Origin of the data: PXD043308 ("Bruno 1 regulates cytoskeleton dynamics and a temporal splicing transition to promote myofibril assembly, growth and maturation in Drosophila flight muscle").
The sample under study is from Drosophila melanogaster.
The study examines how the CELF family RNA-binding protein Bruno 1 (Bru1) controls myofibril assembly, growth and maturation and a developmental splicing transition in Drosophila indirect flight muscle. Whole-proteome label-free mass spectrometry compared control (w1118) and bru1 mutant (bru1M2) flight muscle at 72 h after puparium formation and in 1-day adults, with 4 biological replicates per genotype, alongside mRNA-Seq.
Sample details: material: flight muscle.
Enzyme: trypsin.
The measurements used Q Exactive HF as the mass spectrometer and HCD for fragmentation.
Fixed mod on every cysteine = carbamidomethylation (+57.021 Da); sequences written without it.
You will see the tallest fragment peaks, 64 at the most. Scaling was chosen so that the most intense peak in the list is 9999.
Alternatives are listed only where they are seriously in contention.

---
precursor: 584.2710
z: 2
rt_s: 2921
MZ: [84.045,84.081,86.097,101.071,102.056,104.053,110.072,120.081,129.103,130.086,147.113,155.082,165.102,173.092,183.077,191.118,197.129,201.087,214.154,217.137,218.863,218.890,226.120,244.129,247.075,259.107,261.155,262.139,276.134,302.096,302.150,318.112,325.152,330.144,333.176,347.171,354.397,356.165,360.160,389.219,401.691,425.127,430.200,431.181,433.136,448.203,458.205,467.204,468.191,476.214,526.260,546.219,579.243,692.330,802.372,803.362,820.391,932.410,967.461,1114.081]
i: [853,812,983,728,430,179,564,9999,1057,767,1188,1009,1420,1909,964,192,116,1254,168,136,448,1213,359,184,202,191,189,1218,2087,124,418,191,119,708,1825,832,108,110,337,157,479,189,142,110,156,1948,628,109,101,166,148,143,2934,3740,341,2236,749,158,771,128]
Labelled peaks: [(84.045, "imm E-H2O"), (84.081, "imm K-NH3"), (86.097, "imm L/I"), (101.071, "imm Q"), (102.056, "a1"), (104.053, "imm M"), (120.081, "imm F"), (129.103, "y1-H2O"), (130.086, "y1-NH3"), (147.113, "y1"), (173.092, "a2"), (183.077, "b2-H2O"), (201.087, "b2"), (244.129, "y2-H2O"), (247.075, "internal MD"), (262.139, "y2"), (276.134, "internal FQ"), (302.096, "internal DAD"), (318.112, "internal MDA"), (330.144, "b3-H2O"), (333.176, "y3"), (347.171, "internal AFQ"), (360.160, "internal LMD"), (389.219, "internal FQL"), (401.691, "y7-H2O^2"), (431.181, "y4-NH3"), (433.136, "internal MDAD"), (448.203, "y4"), (458.205, "b4-H2O"), (476.214, "b4"), (579.243, "y5"), (692.330, "y6"), (802.372, "y7-H2O"), (803.362, "y7-NH3"), (820.391, "y7"), (967.461, "y8")]
Assignment: EAFQLMDADK - 99%
Chemical formula: C50H78N12O18S | Calculated monoisotopic mass: 1166.5278 Da | Mass error: -0.3 ppm | Share of listed intensity explained: 85% | Backbone bonds with an ion: 8 of 9 | Residues the ladder does not order: E1-A2